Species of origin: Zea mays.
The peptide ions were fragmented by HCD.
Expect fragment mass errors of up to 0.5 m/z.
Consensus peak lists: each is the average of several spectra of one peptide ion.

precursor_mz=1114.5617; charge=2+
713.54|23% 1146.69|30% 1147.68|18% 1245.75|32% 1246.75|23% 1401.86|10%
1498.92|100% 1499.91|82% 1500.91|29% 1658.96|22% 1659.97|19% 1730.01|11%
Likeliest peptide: AQVEAAC[+57.0215]PGVVSC[+57.0215]ADILAVAAR
Probability correct: 0.90
Lower-ranked matches: none close
Calculated monoisotopic mass: 2227.1089 Da
Explained intensity: 93%
Backbone bonds with an ion: 7 of 21
From protein: Peroxidase 42 (PER42, A5H453)
Order not fixed by the main ion series: A1-A5, G9-V10, S12-D15, I16-R22
Identified fragments:
ion	m/z
y7	713.54
y11	1146.69
y12	1245.75
y14	1401.86
y15	1498.92
y16	1658.96
y17	1730.01
y11 13C	1147.68
y12 13C	1246.75
y15 13C	1499.91
y16 13C	1659.97